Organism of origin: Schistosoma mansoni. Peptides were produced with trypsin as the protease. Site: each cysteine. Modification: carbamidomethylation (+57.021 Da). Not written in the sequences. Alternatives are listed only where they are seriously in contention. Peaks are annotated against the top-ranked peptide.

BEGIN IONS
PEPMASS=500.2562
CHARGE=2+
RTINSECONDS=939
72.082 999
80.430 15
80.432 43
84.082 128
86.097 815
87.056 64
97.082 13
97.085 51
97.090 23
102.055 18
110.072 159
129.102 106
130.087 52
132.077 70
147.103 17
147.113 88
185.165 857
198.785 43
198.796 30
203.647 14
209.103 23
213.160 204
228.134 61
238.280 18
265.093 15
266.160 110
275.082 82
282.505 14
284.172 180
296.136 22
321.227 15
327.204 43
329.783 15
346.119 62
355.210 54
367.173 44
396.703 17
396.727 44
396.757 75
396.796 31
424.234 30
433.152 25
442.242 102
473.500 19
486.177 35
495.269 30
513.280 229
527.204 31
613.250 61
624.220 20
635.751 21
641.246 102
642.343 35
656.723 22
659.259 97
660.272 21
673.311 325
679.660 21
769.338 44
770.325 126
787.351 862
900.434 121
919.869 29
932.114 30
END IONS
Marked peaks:
y1 +K	147.113
y2 +H	284.172
y3 +A	355.210
y4 +S	442.242
y5 +A	513.280
y6 +C	673.311
y7 +N	787.351
y8 +L	900.434
b2 +VL	213.160
b3 +N	327.204
y1-H2O	129.102
y1-NH3	130.087
y2-H2O	266.160
y4-H2O	424.234
y5-H2O	495.269
y7-H2O	769.338
y7-NH3	770.325
a2	185.165
internal-AH	209.103
internal-LN	228.134
internal-NC	275.082
internal-SAH	296.136
internal-NCA	346.119
internal-ASAH	367.173
internal-NCAS	433.152
imm V	72.082
imm K-NH3	84.082
imm L/I	86.097
imm N	87.056
imm H	110.072
Best match: VLNCASAHK (very high)
Mods: only the fixed ones
Formula: C41H70N14O13S
Mass error: +1.1 ppm
Explained intensity: 84%
Bond coverage: 8 of 8
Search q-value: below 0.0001
Neutral mass: 998.498 Da
Order not shown by the fragments: none